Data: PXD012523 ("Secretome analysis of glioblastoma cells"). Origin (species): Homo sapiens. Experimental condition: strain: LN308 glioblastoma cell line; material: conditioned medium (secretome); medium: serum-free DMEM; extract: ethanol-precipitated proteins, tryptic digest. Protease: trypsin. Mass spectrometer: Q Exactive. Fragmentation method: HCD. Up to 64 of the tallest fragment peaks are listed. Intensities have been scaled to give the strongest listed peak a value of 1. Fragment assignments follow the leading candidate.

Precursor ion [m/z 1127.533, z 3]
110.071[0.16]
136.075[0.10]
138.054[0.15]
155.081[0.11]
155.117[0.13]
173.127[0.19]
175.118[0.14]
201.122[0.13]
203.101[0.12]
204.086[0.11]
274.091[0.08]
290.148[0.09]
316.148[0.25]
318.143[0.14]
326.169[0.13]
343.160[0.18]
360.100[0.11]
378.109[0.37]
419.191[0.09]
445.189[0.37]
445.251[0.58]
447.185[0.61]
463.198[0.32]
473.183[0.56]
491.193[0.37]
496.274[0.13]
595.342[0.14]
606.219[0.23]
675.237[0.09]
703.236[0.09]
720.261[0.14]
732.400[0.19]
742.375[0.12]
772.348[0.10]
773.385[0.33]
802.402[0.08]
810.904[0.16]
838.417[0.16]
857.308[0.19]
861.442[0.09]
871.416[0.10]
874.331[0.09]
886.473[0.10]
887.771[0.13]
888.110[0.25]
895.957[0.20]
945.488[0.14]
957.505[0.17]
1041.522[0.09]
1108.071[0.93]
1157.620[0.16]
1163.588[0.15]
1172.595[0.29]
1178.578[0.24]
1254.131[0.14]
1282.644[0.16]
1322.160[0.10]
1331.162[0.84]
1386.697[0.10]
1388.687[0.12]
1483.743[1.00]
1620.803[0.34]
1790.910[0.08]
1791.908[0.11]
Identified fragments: 175.118 (y1 +R), 445.251 (y4 +GNV), 773.385 (y8), 886.473 (y9 +I), 957.505 (y10 +A), 1157.620 (y12 +TV), 1386.697 (y15 +GGD), 1483.743 (y16 +P), 742.375 (y16(2+)), 1620.803 (y17 +H), 810.904 (y17(2+)), 1790.910 (y19 +AV), 895.957 (y19(2+)), 945.488 (y20(2+) +V), 1108.071 (y23(2+) +PEV), 1172.595 (y24(2+) +E), 1254.131 (y25(2+) +Y), 1282.644 (y26(2+) +G), 1331.162 (y27(2+) +P), 378.109 (b3 +C(+39.99)FS), 491.193 (b4 +I), 606.219 (b5 +D), 720.261 (b6 +N), 874.331 (b8 +PG), 1163.588 (y24-18(2+)), 1322.160 (y27-18(2+)), 360.100 (b3-18), 473.183 (b4-18), 703.236 (b6-17), 857.308 (b8-17), 463.198 (a4), 155.081 (int PG), 173.127 (int SI-28), 201.122 (int SI), 316.148 (int SID), 318.143 (int PGY), 326.169 (int PEV), 343.160 (int IDN), 447.185 (int PGYE), 496.274 (int PEVVA), 595.342 (int PEVVAV), 110.071 (immonium H), 136.075 (immonium Y), 1791.908 (y19 M+1)
Putative peptide: C(+39.99)FSIDNPGYEPEVVAVHPGGDTVAIGGVDGNVR 70%; or other 30%
Measured neutral mass: 3379.577 Da